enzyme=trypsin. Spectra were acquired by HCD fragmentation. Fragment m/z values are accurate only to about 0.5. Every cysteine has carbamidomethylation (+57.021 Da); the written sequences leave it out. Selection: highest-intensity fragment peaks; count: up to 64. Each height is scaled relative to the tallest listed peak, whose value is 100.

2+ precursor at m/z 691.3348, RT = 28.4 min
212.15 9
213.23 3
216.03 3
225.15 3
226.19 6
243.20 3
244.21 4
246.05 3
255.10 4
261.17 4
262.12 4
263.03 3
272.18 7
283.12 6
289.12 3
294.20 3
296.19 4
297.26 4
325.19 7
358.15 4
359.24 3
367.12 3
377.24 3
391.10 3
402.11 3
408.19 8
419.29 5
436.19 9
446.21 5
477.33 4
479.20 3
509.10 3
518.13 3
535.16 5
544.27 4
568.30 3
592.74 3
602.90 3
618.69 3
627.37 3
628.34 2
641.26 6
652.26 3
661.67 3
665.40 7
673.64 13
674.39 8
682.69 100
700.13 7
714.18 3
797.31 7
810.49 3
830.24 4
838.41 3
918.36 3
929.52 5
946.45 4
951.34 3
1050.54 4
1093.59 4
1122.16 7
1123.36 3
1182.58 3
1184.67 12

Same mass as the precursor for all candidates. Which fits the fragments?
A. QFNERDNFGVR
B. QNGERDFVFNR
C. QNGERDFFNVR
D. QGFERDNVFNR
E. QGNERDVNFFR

It is B, QNGERDFVFNR. Matched b and y ions per candidate: 3 for A, 11 for B, 7 for C, 9 for D and 5 for E.

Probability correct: 99%
Peak assignments: 225.15 = b2-H2O, 243.20 = b2, 283.12 = b3-NH3, 289.12 = y2, 436.19 = y3, 535.16 = y4, 568.30 = b5-NH3, 682.69 = prec-H2O++, 700.13 = b6, 797.31 = y6, 830.24 = b7-NH3, 946.45 = b8, 1093.59 = b9